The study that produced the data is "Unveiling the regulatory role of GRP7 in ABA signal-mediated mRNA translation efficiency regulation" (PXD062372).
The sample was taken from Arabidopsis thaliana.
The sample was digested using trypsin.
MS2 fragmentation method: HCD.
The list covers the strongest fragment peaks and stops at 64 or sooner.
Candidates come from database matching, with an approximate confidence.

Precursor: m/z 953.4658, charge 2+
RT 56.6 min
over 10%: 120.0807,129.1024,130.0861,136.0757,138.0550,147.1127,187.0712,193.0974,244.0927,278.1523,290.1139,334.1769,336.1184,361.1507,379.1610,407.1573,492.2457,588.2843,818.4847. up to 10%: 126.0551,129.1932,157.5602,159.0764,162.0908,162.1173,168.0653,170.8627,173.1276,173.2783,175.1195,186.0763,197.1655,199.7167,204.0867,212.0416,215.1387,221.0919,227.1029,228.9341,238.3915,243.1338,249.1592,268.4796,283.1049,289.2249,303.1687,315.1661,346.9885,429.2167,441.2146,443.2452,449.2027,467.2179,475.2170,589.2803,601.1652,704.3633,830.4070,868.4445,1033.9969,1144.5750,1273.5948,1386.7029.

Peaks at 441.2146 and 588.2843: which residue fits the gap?
That is a gap of 147.0697, so it matches phenylalanine (F) (residue mass 147.0684).

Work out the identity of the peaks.
136.0757,immonium Y
379.1610,a_4
129.1024,y_1-H2O
244.0927,b_3
147.1127,y_1
278.1523,y_2
407.1573,b_4
336.1184,internal DGY
187.0712,b_2
130.0861,y_1-NH3
120.0807,immonium F
588.2843,y_4
334.1769,internal GYI
1144.5750,y_9
1386.7029,y_11
441.2146,y_3
830.4070,y_6
449.2027,internal DGYI
1273.5948,y_10
315.1661,internal EGK
159.0764,a_2

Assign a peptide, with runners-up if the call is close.
ADGYILEGKELEFYMK
Conf.: 99%
Competing matches: none

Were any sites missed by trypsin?
1: after K9.

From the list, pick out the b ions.
b2, b3 and b4.

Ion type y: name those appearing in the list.
y1, y2, y3, y4, y6, y9, y10 and y11.